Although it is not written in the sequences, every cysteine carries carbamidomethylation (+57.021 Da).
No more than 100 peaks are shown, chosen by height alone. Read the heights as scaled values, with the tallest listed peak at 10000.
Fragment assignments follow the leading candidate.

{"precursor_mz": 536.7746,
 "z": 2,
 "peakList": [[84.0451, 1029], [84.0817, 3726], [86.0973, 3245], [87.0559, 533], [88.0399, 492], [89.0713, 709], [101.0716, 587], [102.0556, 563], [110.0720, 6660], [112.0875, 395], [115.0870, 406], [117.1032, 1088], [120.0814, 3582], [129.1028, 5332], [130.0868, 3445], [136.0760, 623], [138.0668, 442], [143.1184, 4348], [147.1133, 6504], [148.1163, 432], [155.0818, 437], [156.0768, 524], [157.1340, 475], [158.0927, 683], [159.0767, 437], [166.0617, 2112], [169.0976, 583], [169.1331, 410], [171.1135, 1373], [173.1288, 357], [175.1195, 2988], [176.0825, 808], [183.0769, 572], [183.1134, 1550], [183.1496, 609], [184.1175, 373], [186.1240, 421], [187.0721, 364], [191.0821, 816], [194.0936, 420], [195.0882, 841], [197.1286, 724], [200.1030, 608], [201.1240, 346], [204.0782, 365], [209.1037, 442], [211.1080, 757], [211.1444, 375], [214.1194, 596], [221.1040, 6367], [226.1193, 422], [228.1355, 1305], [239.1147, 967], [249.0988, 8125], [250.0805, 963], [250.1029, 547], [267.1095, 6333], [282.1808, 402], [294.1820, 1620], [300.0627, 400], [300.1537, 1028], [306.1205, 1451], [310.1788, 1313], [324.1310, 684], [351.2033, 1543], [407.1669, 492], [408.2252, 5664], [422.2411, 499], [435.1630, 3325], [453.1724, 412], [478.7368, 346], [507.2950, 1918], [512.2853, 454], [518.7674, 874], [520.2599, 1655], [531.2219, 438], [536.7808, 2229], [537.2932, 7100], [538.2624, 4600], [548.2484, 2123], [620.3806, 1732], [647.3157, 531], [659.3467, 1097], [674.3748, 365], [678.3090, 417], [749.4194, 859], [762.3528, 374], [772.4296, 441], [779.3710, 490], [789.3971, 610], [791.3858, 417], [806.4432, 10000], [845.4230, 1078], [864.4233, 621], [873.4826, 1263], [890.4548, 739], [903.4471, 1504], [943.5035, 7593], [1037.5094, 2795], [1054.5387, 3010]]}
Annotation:
y1: 147.1133
y2: 294.1820
y3: 351.2033
y4: 408.2252
y5: 507.2950
y6: 620.3806
y7: 749.4194
y8: 806.4432
y9: 943.5035
b2: 267.1095
b3: 324.1310
b4: 453.1724
b8: 779.3710
y1-H2O: 129.1028
y1-NH3: 130.0868
b2-H2O: 249.0988
b3-H2O: 306.1205
b4-H2O: 435.1630
b5-H2O: 548.2484
b6-H2O: 647.3157
a1: 102.0556
a2: 239.1147
GE-CO internal: 159.0767
GE internal: 187.0721
HG internal: 195.0882
VGG internal: 214.1194
GEL internal: 300.1537
E-H2O immonium: 84.0451
K-NH3 immonium: 84.0817
L/I immonium: 86.0973
H immonium: 110.0720
F immonium: 120.0814
y1 M+1: 148.1163
b2-H2O M+1: 250.1029
Interpretation: EHGELVGGFK
Assignment confidence: 99%
Alternative assignments: n/a
Modified residues: none
Chemical formula: C48H73N13O15
Explained intensity: 56%
From protein: Protein GrpE (grpE, A0ABY3Z3N7)
Location: 111-120
Organism: Streptomyces rimosus
Neutral mass: 1071.535 Da
Order taken from the database: none

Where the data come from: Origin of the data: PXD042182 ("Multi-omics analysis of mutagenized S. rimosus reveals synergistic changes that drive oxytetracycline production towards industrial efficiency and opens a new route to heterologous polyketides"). Sample: Streptomyces rimosus subsp. rimosus. The sample: material: cells. Protease used: trypsin. Analysis was carried out on Q Exactive HF. Charge deconvolution was applied to those fragments whose charge was readable.